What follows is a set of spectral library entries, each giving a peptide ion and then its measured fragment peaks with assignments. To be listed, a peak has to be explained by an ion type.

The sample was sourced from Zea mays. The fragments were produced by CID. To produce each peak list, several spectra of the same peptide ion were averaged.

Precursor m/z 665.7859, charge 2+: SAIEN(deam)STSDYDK
272.160	8	b3
401.200	5	b4
425.195	8	y3
521.209	15	y9-H2O++
521.692	7	y9-NH3++
540.228	8	y4
577.732	9	y10-H2O++
586.742	8	y10++
622.285	5	y11++
627.250	4	y5
656.769	12	prec-H2O++
815.342	17	y7
913.348	6	y8-NH3
930.358	100	y8
1041.377	14	y9-H2O
1059.395	59	y9
1172.493	12	y10
1243.512	4	y11
Match probability: 99%

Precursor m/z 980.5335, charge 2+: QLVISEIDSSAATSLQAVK
242.148	20	b2
324.185	12	b3-NH3
341.213	100	b3
445.268	37	y4
454.301	29	b4
524.304	32	b5-NH3
525.300	16	b5-NH3 13C
645.386	43	y6
652.348	28	b6-H2O
653.343	13	b6-NH3
670.359	36	b6
671.372	19	b6 13C
746.433	39	y7
783.446	57	b7
801.412	12	y16-H2O++
817.470	22	y8
851.423	84	y17-NH3++
859.951	18	y17++
888.493	29	y9
898.474	13	b8
971.514	39	prec-H2O++
975.529	49	y10
1062.564	15	y11
1126.569	91	b11-NH3
1177.592	41	y12
1214.632	18	b12
1290.676	26	y13
1315.648	17	b13
1402.720	18	b14
1419.702	15	y14
Match probability: 99%